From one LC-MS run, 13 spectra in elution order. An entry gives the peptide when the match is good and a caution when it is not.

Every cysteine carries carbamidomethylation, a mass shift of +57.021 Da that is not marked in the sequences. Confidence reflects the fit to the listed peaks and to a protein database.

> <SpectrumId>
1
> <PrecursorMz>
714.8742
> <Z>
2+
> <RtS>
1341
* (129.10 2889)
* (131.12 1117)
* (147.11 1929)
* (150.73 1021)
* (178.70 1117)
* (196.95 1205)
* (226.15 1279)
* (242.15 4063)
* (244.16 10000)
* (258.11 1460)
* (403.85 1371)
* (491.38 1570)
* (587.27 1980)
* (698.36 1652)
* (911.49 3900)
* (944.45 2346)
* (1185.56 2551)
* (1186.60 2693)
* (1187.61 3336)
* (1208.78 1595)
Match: LQASNVTNKNDPK, 90%
Mass error: -2.1 ppm
Taxon: Homo sapiens
Peaks accounted for:
129.10: y1-H2O
147.11: y1
226.15: y2-H2O
242.15: b2
244.16: y2
1187.61: y11

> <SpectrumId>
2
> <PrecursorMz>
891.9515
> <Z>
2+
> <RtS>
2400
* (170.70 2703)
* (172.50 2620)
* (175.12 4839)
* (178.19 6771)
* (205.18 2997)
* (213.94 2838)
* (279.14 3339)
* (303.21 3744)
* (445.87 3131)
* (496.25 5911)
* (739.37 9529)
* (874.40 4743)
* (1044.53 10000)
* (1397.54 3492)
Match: [Gln->pyro-Glu]-QRLDKDGIPVSSEAER, 60%
Peaks accounted for:
175.12: y1
496.25: b4
739.37: b6
1044.53: y10

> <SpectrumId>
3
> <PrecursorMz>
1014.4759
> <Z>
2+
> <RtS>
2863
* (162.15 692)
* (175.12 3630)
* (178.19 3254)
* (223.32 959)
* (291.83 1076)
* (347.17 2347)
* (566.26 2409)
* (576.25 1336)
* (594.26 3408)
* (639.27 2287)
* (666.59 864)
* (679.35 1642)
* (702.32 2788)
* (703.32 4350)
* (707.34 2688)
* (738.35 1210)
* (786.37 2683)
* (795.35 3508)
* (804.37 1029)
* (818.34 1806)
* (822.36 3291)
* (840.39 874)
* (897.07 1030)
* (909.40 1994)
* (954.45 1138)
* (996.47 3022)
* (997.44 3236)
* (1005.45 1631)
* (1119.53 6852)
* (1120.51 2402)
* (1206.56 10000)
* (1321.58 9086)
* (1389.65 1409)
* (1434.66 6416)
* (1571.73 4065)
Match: SGPSQHLDSPNIGVYEGDR, 99%
Mass error: +1.4 ppm
Taxon: Homo sapiens
Peaks accounted for:
175.12: y1
347.17: y3
566.26: a6
576.25: b6-H2O
594.26: b6
639.27: y5
679.35: a7
707.34: b7
786.37: y14++
795.35: y7
804.37: b8-H2O
822.36: b8
909.40: b9
1005.45: y9-NH3
1119.53: y10
1120.51: b11
1206.56: y11
1321.58: y12
1389.65: b14
1434.66: y13
1571.73: y14

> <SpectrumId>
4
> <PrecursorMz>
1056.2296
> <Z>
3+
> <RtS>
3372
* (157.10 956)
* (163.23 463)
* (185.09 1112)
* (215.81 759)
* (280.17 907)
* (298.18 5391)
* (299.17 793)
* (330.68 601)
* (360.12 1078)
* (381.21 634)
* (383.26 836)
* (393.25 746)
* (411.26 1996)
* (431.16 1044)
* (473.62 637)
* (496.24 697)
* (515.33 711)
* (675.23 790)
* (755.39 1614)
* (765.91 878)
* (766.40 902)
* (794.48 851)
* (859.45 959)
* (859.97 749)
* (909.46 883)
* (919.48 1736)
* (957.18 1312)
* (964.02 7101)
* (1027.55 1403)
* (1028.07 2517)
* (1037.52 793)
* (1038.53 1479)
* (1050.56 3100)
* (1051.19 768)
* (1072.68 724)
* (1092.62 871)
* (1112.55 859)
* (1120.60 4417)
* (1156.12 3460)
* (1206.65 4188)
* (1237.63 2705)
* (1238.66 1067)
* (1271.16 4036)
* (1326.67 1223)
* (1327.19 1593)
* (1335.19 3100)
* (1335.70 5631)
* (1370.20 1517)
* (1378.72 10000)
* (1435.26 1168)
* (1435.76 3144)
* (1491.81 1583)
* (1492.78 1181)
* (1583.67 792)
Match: SPLLSQETAGQKPLSVHRPPTSGCLGPVPR, 90%
Mass error: -1.5 ppm
Taxon: Homo sapiens
Peaks accounted for:
157.10: a2
185.09: b2
280.17: b3-H2O
298.18: b3
383.26: a4
393.25: b4-H2O
411.26: b4
755.39: b7
765.91: y14++
909.46: b9-H2O
957.18: y27+++
964.02: y18++
1028.07: y19++
1050.56: prec-NH3+++
1112.55: b11
1120.60: y21++
1156.12: y22++
1206.65: y23++
1237.63: y12
1271.16: y24++
1326.67: y25-NH3++
1335.19: y25++
1335.70: y25++ 13C
1370.20: y26-NH3++
1378.72: y26++
1435.26: y27++
1435.76: y27++ 13C
1491.81: y28++

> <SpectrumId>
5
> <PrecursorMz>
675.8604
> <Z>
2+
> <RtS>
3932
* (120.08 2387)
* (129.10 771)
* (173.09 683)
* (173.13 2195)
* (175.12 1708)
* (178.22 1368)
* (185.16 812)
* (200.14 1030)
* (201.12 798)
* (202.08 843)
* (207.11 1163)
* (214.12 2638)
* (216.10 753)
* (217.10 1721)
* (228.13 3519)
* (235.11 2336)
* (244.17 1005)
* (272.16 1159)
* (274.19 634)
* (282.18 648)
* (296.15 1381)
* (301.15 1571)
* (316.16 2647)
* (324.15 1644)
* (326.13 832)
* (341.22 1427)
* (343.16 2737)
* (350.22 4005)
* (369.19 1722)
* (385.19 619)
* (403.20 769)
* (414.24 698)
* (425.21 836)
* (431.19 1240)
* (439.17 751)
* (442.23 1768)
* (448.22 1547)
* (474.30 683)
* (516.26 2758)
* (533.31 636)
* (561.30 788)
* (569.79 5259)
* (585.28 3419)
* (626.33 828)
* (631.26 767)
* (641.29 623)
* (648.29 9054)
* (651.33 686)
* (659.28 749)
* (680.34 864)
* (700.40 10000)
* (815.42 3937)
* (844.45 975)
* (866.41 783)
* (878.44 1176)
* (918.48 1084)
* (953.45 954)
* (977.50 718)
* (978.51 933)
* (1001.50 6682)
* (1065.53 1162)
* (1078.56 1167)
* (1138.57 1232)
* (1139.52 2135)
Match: VLHWDPETVVR, 99%
Mass error: -2.2 ppm
Taxon: Homo sapiens
Peaks accounted for:
175.12: y1
185.16: a2
274.19: y2
350.22: b3
439.17: internal HWD
474.30: y4
569.79: y9++
626.33: y10++
700.40: y6
815.42: y7
1001.50: y8
1138.57: y9

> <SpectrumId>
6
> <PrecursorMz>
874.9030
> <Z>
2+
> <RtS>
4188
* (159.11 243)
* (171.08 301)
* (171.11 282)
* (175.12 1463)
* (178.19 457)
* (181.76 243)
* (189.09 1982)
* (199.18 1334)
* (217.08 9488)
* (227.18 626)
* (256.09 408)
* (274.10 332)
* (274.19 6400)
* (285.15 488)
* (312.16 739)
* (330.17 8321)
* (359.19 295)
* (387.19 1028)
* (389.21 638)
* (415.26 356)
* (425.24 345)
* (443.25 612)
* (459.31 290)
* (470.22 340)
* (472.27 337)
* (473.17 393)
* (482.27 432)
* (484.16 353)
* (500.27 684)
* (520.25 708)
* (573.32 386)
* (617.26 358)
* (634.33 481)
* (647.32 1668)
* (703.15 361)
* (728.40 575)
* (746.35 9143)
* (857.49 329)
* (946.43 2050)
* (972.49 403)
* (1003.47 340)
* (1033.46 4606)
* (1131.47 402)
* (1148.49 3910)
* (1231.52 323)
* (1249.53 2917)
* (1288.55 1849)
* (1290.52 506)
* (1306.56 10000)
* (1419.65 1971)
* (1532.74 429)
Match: SELLGTDSAEPEMDVR, 99%
Mass error: -1.1 ppm
Taxon: Homo sapiens
Peaks accounted for:
171.11: internal LG
175.12: y1
189.09: a2
199.18: internal LL-CO
217.08: b2
227.18: internal LL
256.09: internal GTD-H2O
274.10: internal GTD
274.19: y2
312.16: b3-H2O
330.17: b3
387.19: internal LGTD
389.21: y3
415.26: a4
425.24: b4-H2O
443.25: b4
473.17: internal PEMD
500.27: b5
520.25: y4
746.35: y6
946.43: y8
1033.46: y9
1131.47: y10-NH3
1148.49: y10
1231.52: y11-H2O
1249.53: y11
1288.55: y12-H2O
1306.56: y12
1419.65: y13
1532.74: y14

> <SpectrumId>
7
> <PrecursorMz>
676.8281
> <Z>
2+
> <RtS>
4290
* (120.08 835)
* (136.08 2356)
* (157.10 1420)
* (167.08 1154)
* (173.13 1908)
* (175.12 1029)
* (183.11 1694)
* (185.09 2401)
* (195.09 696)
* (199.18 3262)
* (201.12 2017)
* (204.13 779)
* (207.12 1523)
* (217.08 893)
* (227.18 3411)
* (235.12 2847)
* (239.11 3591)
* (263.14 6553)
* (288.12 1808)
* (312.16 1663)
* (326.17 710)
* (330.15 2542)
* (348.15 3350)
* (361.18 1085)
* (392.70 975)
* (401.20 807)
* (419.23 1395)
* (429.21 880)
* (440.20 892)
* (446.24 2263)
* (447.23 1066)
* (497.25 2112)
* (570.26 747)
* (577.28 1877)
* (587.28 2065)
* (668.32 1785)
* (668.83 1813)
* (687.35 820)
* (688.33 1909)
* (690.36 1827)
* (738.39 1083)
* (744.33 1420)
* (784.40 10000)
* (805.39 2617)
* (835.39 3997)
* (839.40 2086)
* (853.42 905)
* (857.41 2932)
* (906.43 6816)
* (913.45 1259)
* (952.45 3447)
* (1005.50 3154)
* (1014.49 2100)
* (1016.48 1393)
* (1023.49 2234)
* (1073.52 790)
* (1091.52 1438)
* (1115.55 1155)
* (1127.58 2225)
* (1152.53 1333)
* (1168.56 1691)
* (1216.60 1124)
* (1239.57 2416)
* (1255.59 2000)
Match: ISEAFDLMNQGK, 99%
Mass error: -1.9 ppm
Taxon: Homo sapiens
Peaks accounted for:
120.08: immonium F
173.13: a2
183.11: b2-H2O
201.12: b2
204.13: y2
288.12: internal SEA
312.16: b3-H2O
330.15: internal EAF-H2O
348.15: internal EAF
401.20: b4
429.21: y4-NH3
446.24: y4
577.28: y5
690.36: y6
805.39: y7
952.45: y8
1023.49: y9
1152.53: y10
1239.57: y11

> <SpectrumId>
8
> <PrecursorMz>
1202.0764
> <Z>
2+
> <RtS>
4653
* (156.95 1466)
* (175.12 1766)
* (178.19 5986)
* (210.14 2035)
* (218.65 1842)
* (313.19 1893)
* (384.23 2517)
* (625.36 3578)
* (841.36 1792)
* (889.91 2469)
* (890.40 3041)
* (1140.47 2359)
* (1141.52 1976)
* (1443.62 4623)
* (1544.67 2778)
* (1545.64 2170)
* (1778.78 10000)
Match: LQAAQLPHTGVFGQSFSCPSDR, 90%
Mass error: -2.3 ppm
Taxon: Homo sapiens
Peaks accounted for:
175.12: y1
313.19: b3
384.23: b4
625.36: b6
889.91: y16++
890.40: y16++ 13C
1140.47: y10
1443.62: y13
1544.67: y14
1778.78: y16

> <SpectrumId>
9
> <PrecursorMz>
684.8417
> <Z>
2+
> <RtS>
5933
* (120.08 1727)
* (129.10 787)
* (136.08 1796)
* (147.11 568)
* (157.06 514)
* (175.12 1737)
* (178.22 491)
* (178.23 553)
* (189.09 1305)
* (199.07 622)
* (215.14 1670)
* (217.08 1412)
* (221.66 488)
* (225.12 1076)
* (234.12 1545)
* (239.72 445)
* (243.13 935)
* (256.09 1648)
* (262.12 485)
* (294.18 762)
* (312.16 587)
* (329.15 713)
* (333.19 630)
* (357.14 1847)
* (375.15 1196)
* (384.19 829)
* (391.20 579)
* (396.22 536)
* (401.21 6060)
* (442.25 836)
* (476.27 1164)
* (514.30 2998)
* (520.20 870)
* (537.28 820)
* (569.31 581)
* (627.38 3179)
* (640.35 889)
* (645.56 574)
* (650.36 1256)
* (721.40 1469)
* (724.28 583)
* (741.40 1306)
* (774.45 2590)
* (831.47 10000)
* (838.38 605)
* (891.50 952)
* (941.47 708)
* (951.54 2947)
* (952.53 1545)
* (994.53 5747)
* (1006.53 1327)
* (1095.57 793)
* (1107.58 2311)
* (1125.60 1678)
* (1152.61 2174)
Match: DTGTYGFLLPER, 99%
Mass error: -2.4 ppm
Taxon: Homo sapiens
Peaks accounted for:
120.08: immonium F
136.08: immonium Y
175.12: y1
189.09: a2
199.07: b2-H2O
217.08: b2
256.09: b3-H2O
357.14: b4-H2O
375.15: b4
384.19: y3-NH3
401.21: y3
514.30: y4
520.20: b5-H2O
627.38: y5
774.45: y6
831.47: y7
994.53: y8
1095.57: y9
1152.61: y10

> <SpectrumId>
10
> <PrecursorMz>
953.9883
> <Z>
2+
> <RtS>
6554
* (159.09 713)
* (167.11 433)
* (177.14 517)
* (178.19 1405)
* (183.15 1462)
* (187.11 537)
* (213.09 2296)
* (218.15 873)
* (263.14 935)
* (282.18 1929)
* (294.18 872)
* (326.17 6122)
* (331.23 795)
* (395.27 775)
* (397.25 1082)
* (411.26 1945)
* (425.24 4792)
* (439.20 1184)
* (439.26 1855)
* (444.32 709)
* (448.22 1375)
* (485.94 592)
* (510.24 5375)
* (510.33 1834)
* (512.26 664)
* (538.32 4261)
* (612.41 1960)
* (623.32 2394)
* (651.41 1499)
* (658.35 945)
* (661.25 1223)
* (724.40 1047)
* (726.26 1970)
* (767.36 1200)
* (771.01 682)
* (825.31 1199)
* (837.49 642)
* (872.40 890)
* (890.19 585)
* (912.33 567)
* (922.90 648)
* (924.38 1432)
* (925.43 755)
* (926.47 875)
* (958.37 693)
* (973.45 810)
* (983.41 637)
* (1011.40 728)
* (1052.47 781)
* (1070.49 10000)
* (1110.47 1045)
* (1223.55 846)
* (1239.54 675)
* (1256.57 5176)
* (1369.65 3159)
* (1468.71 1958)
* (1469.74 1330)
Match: IPDIVLWPTCHDDVVK, 90%
Mass error: -2.0 ppm
Taxon: Homo sapiens
Peaks accounted for:
159.09: immonium W
183.15: a2
213.09: internal PD
326.17: b3
411.26: a4
425.24: internal PDIV
439.26: b4
510.33: a5
538.32: b5
651.41: b6
724.40: internal PDIVLW
726.26: internal PTCHDD
837.49: b7
872.40: y7
973.45: y8
1070.49: y9
1239.54: y10-NH3
1256.57: y10
1369.65: y11
1468.71: y12

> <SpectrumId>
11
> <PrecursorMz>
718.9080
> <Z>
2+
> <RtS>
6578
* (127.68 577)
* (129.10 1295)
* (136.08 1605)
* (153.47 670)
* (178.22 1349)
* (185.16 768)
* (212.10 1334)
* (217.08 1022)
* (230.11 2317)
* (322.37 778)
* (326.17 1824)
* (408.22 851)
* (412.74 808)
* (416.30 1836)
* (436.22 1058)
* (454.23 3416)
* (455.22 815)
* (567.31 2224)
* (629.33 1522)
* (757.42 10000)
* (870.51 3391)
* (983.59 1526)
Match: [Gln->pyro-Glu]-QITQLLPEDLRK, 90%
Mass error: -1.4 ppm
Taxon: Homo sapiens
Peaks accounted for:
129.10: y1-H2O
212.10: internal TQ-H2O
230.11: internal TQ
326.17: b3
416.30: y3
436.22: b4-H2O
454.23: b4
567.31: b5
757.42: y6
870.51: y7
983.59: y8

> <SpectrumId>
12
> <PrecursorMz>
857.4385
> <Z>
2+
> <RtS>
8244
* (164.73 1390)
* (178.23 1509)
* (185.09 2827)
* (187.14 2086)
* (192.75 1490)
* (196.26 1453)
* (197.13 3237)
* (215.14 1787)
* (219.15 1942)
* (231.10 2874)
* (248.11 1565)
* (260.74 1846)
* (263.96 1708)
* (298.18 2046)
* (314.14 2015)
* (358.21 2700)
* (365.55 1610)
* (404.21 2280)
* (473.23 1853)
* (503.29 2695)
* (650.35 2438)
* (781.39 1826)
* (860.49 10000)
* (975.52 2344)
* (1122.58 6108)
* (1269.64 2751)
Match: ITTEFFDPLFVEQK, 99%
Mass error: -2.2 ppm
Taxon: Homo sapiens
Peaks accounted for:
187.14: a2
197.13: b2-H2O
215.14: b2
231.10: internal TE
298.18: b3-H2O
358.21: internal PLF
404.21: y3
503.29: y4
650.35: y5
860.49: y7
975.52: y8
1122.58: y9
1269.64: y10

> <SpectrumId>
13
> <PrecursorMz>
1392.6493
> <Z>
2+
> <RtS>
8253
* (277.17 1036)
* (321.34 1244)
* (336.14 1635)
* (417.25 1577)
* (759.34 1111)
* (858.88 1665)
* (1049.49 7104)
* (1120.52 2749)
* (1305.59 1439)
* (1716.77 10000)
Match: MFGFLGTSGGLPGQEGQAPSGFEDLER, 60%
Peaks accounted for:
336.14: b3
417.25: y3
858.88: y16++
1049.49: y9
1120.52: y10
1305.59: y12
1716.77: y16

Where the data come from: The sample originates from Homo sapiens. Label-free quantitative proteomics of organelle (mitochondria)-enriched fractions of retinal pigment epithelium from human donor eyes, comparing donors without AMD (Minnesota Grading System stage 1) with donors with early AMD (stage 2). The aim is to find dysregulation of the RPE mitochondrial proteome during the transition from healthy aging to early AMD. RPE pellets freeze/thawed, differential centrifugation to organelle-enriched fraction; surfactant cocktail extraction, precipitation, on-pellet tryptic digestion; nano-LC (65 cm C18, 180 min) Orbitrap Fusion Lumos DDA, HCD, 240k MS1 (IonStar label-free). Experimental condition: material: retinal pigment epithelium, organelle-enriched fraction; clinical group: no AMD (Minnesota Grading System stage 1). The digest was prepared with trypsin. Measurements were performed with Orbitrap Fusion Lumos as the instrument.